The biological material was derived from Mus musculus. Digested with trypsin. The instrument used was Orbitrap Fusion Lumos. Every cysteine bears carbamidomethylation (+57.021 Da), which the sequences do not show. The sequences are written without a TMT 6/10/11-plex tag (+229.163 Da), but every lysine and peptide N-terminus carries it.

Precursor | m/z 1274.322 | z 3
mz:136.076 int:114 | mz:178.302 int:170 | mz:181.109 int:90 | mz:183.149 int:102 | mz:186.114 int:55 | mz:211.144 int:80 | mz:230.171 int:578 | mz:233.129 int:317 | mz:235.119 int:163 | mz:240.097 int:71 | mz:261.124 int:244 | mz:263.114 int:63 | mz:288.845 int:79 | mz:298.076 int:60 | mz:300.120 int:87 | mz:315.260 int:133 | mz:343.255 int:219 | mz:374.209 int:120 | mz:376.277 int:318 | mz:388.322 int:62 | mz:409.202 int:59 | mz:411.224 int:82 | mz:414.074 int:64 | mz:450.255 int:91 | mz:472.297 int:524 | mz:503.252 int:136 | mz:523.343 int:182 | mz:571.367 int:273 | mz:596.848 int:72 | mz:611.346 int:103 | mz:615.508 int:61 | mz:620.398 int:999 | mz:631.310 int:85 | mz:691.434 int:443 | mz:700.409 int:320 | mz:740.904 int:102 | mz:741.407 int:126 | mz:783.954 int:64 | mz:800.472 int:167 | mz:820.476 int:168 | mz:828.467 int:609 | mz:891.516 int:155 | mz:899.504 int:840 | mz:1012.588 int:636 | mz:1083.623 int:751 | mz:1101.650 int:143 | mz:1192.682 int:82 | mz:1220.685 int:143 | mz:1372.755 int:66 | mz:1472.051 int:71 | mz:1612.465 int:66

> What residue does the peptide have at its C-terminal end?
K, lysine.

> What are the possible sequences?
- IEVEQALAHPYLEQYYDPSDEPIAEAPFK: confident

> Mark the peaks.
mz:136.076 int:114 [imm Y] | mz:178.302 int:170 [?] | mz:181.109 int:90 [?] | mz:183.149 int:102 [int. PI-CO] | mz:186.114 int:55 [?] | mz:211.144 int:80 [int. PI] | mz:230.171 int:578 [intact tag] | mz:233.129 int:317 [int. PY-CO] | mz:235.119 int:163 [int. HP] | mz:240.097 int:71 [?] | mz:261.124 int:244 [int. PY] | mz:263.114 int:63 [?] | mz:288.845 int:79 [?] | mz:298.076 int:60 [?] | mz:300.120 int:87 [int. DPS] | mz:315.260 int:133 [a1] | mz:343.255 int:219 [b1] | mz:374.209 int:120 [int. PYL] | mz:376.277 int:318 [y1] | mz:388.322 int:62 [?] | mz:409.202 int:59 [?] | mz:411.224 int:82 [int. EPIA] | mz:414.074 int:64 [?] | mz:450.255 int:91 [?] | mz:472.297 int:524 [b2] | mz:503.252 int:136 [int. PYLE] | mz:523.343 int:182 [y2] | mz:571.367 int:273 [b3] | mz:596.848 int:72 [?] | mz:611.346 int:103 [?] | mz:615.508 int:61 [?] | mz:620.398 int:999 [y3] | mz:631.310 int:85 [int. PYLEQ] | mz:691.434 int:443 [y4] | mz:700.409 int:320 [b4] | mz:740.904 int:102 [b11²⁺] | mz:741.407 int:126 [b11²⁺ isotope] | mz:783.954 int:64 [?] | mz:800.472 int:167 [a5] | mz:820.476 int:168 [y5] | mz:828.467 int:609 [b5] | mz:891.516 int:155 [y6] | mz:899.504 int:840 [b6] | mz:1012.588 int:636 [b7] | mz:1083.623 int:751 [b8] | mz:1101.650 int:143 [y8] | mz:1192.682 int:82 [?] | mz:1220.685 int:143 [b9] | mz:1372.755 int:66 [?] | mz:1472.051 int:71 [?] | mz:1612.465 int:66 [?]

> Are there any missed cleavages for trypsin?
No missed cleavages.